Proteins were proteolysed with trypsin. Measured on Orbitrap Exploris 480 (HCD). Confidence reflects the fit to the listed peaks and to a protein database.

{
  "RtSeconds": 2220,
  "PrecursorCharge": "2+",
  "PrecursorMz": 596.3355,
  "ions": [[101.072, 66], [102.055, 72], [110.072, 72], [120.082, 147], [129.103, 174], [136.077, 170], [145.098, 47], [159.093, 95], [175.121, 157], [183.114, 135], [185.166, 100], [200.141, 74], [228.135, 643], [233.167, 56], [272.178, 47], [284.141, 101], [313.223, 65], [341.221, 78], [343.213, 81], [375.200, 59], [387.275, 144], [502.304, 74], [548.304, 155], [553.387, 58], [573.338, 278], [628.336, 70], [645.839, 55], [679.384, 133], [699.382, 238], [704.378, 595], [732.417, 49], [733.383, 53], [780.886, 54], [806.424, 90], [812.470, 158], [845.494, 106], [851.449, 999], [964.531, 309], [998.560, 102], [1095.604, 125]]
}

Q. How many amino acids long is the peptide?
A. The peptide has 11 residues.

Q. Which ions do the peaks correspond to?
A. y1 +R (175.121); y3 +LV (387.275); y4 +D (502.304); y5 +A (573.338); y6 +M (704.378); y7 +F (851.449); y8 +L (964.531); b3 +GAV (228.135); b4 +L (341.221); a2 (101.072); a3 (200.141); a4 (313.223); imm F (120.082)

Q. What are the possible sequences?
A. GAVLFMADLVR, 99%